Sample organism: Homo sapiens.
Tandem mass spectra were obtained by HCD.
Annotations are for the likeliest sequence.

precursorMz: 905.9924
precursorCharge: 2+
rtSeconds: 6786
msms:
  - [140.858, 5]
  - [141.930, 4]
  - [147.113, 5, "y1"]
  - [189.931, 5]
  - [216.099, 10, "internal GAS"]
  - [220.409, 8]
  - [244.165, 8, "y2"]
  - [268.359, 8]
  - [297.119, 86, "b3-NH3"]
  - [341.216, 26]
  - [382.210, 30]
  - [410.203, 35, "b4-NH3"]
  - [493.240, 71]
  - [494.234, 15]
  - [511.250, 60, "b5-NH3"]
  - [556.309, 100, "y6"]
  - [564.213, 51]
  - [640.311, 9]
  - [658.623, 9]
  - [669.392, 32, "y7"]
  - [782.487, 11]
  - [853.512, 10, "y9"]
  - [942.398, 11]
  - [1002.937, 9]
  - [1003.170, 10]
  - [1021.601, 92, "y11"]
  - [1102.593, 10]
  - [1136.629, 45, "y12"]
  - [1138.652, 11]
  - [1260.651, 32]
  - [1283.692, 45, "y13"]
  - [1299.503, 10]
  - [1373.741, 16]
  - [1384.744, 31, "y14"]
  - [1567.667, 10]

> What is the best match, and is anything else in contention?
QANLTFDPAALLPGASPK (confident, 99%)

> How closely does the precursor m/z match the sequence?
The calculated value is m/z 905.9885, and the resulting error is +4.3 ppm.

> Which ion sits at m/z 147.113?
The signal at m/z 147.113 is annotated y1: the last residue (K), charge 1+.

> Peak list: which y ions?
y1, y2, y6, y7, y9, y11, y12, y13 and y14.